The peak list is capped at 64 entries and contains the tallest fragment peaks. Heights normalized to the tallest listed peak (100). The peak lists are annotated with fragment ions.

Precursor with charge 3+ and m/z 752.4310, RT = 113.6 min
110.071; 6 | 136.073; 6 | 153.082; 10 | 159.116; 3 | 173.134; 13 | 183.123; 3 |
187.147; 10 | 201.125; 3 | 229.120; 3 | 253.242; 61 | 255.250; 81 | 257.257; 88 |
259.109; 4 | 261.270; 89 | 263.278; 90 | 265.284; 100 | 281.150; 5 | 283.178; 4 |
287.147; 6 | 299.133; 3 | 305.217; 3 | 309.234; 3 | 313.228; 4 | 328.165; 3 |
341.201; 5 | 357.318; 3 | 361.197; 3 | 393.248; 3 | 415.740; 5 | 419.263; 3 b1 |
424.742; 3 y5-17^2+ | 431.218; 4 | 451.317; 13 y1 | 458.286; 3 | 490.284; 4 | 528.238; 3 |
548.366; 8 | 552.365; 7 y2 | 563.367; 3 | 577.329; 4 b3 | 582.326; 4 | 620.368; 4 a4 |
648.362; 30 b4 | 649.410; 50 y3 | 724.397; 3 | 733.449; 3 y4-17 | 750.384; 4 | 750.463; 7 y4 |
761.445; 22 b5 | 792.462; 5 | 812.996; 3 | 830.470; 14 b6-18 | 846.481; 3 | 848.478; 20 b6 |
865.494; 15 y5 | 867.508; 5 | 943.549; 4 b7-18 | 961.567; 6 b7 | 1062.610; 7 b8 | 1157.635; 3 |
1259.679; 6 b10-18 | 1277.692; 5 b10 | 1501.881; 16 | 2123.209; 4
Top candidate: [+304.2071]-NASAISLTNTLDTPTK[+304.2071] [high, 99%]
Modified residues: a TMTpro tag on the N-terminus and a TMTpro tag on K16; Share of listed intensity explained: 24%; Bonds covered: 13 of 15; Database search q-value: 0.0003; Termini: one end was not made by the enzyme

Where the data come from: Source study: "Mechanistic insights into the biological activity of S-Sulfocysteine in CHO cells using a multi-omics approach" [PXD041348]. Sample species: Cricetulus griseus. Recorded for this sample: run type: fraction series; strain: CHO-K1 GS; material: cells; extract: tryptic peptides, high pH reversed-phase fraction; fraction: fraction 3. Digestion was done with trypsin. Mass spectrometer: timsTOF Pro.